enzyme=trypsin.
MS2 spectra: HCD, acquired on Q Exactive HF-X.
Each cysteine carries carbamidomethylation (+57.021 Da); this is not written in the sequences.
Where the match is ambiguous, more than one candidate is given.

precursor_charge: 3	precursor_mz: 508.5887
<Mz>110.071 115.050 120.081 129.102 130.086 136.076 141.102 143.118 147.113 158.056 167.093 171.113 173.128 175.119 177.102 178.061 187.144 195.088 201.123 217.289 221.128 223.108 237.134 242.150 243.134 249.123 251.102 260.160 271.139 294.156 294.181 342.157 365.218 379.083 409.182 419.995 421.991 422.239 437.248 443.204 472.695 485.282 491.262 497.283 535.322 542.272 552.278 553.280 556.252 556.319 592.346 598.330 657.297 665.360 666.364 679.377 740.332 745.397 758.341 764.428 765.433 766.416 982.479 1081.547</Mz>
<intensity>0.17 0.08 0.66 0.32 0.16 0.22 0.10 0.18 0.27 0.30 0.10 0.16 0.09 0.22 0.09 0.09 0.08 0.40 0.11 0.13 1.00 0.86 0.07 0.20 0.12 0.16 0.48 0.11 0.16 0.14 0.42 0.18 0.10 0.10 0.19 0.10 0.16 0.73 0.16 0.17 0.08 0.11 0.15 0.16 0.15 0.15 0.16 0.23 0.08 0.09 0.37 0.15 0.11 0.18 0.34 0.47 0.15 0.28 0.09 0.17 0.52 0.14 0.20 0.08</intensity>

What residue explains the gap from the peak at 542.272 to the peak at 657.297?
Subtraction gives 115.025, which matches the residue mass of aspartate (D) (115.027).

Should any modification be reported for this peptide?
The answer is no.

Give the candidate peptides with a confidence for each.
{"TFGHVDTSSGLGAFK": 0.99}

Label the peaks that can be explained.
y1 147.113 | y2 294.181 | y3 365.218 | y4 422.239 | y5 535.322 | y6 592.346 | y7 679.377 | y8 766.416 | y10 982.479 | y11 1081.547 | b2 249.123 | b4 443.204 | b5 542.272 | b6 657.297 | b7 758.341 | y1-H2O 129.102 | y1-NH3 130.086 | b7-H2O 740.332 | a2 221.128 | internal GL-CO 143.118 | internal GH-CO 167.093 | internal GL 171.113 | internal GH 195.088 | internal HV 237.134 | internal LGA 242.150 | internal GHV 294.156 | internal FGH 342.157 | internal GHVD 409.182 | imm(H) 110.071 | imm(F) 120.081
Likely interfering peptide: SYVLDVYR (2+, m/z 507.77): y1 175.119 | b2 251.102 | y3 437.248 | y4 552.278 | y5 665.360 | y6 764.428